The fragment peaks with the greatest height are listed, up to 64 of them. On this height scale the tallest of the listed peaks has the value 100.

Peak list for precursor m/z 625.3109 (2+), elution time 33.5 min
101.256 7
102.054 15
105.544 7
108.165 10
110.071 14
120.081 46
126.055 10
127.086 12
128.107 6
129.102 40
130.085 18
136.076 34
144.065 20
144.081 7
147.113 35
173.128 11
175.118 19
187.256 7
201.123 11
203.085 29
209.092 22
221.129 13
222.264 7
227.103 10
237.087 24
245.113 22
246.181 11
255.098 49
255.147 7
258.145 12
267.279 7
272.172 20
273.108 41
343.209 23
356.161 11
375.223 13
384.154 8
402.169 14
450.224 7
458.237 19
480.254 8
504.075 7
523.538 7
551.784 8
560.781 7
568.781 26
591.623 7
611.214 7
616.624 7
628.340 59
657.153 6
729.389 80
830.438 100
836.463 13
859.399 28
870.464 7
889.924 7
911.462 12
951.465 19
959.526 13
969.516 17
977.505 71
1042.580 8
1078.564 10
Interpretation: (ac)-ETFTTGLDAPR (90%)
Modifications: acetylation on the N-terminus
Theoretical neutral mass: 1248.5986 Da
Bond coverage: 8 of 10
Taxon: Homo sapiens
Annotated peaks: Imm-E 102.054; Imm-F 120.081; a1 144.065; y1 175.118; a2 245.113; b2-H2O 255.098; y2-NH3 255.147; y2 272.172; b2 273.108; y3 343.209; b3-H2O 402.169; y4 458.237; y9-H2O²⁺ 480.254; y6 628.340; y7 729.389; y8 830.438; y9 977.505

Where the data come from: This one is from Homo sapiens. Proteins were proteolysed with trypsin. The experiment used HCD for fragmentation.